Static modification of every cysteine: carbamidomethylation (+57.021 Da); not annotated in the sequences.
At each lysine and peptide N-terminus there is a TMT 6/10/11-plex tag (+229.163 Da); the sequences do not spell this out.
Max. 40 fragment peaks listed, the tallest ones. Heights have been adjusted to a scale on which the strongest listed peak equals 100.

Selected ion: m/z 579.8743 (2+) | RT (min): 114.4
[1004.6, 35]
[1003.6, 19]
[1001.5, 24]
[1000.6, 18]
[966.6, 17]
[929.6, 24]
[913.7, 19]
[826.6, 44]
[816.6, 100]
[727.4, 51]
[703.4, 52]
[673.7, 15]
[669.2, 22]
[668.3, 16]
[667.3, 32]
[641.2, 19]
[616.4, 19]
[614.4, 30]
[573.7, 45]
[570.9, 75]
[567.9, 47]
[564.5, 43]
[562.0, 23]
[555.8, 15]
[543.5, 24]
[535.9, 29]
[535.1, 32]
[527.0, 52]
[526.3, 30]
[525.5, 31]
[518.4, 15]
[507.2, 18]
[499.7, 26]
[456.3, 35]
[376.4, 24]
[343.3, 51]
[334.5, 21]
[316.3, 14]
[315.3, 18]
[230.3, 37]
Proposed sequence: LLSALVSAR
Est. probability: 99%
Formula: C49[13C]4H96N13[15N]O14 | Calculated monoisotopic mass: 1157.7335 Da | Mass error: +0.5 ppm | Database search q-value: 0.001 | From protein: DNA alkylation repair enzyme superfamily (PAPYR_13463, A0ABQ8U3Q4) | Organism: Paratrimastix pyriformis | Measured neutral mass: 1157.734 Da | Order taken from the database: A8-R9
Ions assigned:
[1004.6, 35] (?)
[1003.6, 19] (?)
[1001.5, 24] (?)
[1000.6, 18] (?)
[966.6, 17] (b8-H2O)
[929.6, 24] (?)
[913.7, 19] (b7)
[826.6, 44] (b6)
[816.6, 100] (y8)
[727.4, 51] (b5)
[703.4, 52] (y7)
[673.7, 15] (?)
[669.2, 22] (?)
[668.3, 16] (?)
[667.3, 32] (?)
[641.2, 19] (?)
[616.4, 19] (y6)
[614.4, 30] (b4)
[573.7, 45] (?)
[570.9, 75] (precursor-H2O++)
[567.9, 47] (?)
[564.5, 43] (?)
[562.0, 23] (?)
[555.8, 15] (?)
[543.5, 24] (b3)
[535.9, 29] (?)
[535.1, 32] (?)
[527.0, 52] (?)
[526.3, 30] (?)
[525.5, 31] (b3-H2O)
[518.4, 15] (?)
[507.2, 18] (?)
[499.7, 26] (?)
[456.3, 35] (b2)
[376.4, 24] (?)
[343.3, 51] (b1)
[334.5, 21] (?)
[316.3, 14] (?)
[315.3, 18] (a1)
[230.3, 37] (?)

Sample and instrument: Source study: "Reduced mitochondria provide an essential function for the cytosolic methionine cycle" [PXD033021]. Organism(s): Paratrimastix pyriformis. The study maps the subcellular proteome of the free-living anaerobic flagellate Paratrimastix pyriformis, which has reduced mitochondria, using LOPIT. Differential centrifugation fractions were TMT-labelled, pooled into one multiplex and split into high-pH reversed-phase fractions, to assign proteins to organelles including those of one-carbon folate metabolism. Recorded for this sample: material: cells; tmt channels: differential centrifugation subcellular fractions (LOPIT). Protein cleavage by trypsin. Tandem mass spectra were obtained on Orbitrap Fusion by means of CID fragmentation. MS2 resolution: low (0.5 m/z tolerance).